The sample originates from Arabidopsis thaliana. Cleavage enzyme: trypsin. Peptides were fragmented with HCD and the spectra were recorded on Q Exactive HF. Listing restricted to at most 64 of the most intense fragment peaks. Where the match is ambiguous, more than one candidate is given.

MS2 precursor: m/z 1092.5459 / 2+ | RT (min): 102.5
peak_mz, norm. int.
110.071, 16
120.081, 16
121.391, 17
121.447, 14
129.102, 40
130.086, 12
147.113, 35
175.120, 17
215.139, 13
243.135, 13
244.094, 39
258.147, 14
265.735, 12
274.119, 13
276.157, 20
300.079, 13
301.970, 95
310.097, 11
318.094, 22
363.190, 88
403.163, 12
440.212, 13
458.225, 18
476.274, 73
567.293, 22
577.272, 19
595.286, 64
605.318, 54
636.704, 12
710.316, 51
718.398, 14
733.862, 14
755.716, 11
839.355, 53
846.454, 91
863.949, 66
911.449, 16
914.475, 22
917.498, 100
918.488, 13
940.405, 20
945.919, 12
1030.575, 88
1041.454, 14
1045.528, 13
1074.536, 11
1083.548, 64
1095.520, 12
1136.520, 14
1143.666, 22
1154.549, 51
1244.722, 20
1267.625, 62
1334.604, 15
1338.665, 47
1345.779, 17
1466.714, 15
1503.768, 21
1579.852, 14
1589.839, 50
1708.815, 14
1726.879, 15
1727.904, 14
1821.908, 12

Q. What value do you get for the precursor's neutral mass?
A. 2183.077 Da = 2 × (m/z − 1.00728).

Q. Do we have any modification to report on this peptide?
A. None to report.

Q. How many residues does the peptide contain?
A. The peptide has 21 residues.

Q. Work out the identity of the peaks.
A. 147.113 -> y1 +K; 276.157 -> y2 +E; 363.190 -> y3 +S; 476.274 -> y4 +L; 605.318 -> y5 +E; 718.398 -> y6 +L; 846.454 -> y8 +GA; 917.498 -> y9 +A; 1030.575 -> y10 +I; 1143.666 -> y11 +I; 1244.722 -> y12 +T; 1345.779 -> y13 +T; 1589.839 -> y15 +DE; 1726.879 -> y16 +H; 863.949 -> y16^2; 914.475 -> y17^2 +T; 244.094 -> b3 +GGE; 458.225 -> b5 +LT; 595.286 -> b6 +H; 710.316 -> b7 +D; 839.355 -> b8 +E; 940.405 -> b9 +T; 1041.454 -> b10 +T; 1154.549 -> b11 +I; 1267.625 -> b12 +I; 1338.665 -> b13 +A; 1466.714 -> b15 +GA; 733.862 -> b15^2; 1821.908 -> b18 +LEL; 129.102 -> y1-18; 130.086 -> y1-17; 258.147 -> y2-18; 440.212 -> b5-18; 577.272 -> b6-18; 1136.520 -> b11-18; 567.293 -> a6; 1083.548 -> precursor-18^2; 215.139 -> int. LT; 243.135 -> int. EL; 110.071 -> immonium H

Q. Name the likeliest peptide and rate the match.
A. GGELTHDETTIIAGALELSEK (fairly high)

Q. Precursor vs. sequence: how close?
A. Error in ppm: -8.5 (calculated m/z 1092.5552).